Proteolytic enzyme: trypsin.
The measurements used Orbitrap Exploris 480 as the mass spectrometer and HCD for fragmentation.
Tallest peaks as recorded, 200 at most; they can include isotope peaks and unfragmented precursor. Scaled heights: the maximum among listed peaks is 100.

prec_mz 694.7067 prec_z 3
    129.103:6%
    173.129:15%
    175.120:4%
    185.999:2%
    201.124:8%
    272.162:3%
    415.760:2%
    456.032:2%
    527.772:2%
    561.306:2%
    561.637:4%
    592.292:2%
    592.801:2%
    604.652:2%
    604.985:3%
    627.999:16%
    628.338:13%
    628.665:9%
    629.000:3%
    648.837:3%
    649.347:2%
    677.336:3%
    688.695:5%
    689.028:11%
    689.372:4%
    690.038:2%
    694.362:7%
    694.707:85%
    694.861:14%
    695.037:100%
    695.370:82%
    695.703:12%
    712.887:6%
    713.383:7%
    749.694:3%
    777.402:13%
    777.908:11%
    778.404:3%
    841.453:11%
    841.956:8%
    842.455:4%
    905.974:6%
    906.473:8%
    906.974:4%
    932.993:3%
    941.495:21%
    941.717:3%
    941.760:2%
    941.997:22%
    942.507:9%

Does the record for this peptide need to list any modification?
No, nothing to report.

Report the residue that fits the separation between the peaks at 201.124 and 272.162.
The peaks are 71.038 apart, matching alanine (A) with residue mass 71.037.

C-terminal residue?
Arginine [R].

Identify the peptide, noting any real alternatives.
SIAEKEKLEEQLHRSER (almost certain, 99%)

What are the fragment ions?
- 695.037: parent 3+ 13C
- 694.707: parent 3+
- 695.370: parent 3+ 13C2
- 941.997: y15 2+ 13C
- 941.495: y15 2+
- 627.999: y15 3+
- 173.129: a2
- 777.402: y12 2+
- 628.338: y15 3+ 13C
- 695.703: parent 3+ 13C3
- 841.453: y13 2+
- 689.028: parent-NH3 3+
- 777.908: y12 2+ 13C
- 942.507: y15 2+ 13C2
- 906.473: y14 2+ 13C
- 201.124: b2
- 841.956: y13 2+ 13C
- 713.383: y11 2+ 13C
- 712.887: y11 2+
- 905.974: y14 2+
- 688.695: parent-H2O 3+
- 906.974: y14 2+ 13C2
- 175.120: y1
- 842.455: y13 2+ 13C2
- 932.993: y15-NH3 2+
- 272.162: b3
- 648.837: y10 2+
- 778.404: y12 2+ 13C2
- 592.292: y9 2+
- 527.772: y8 2+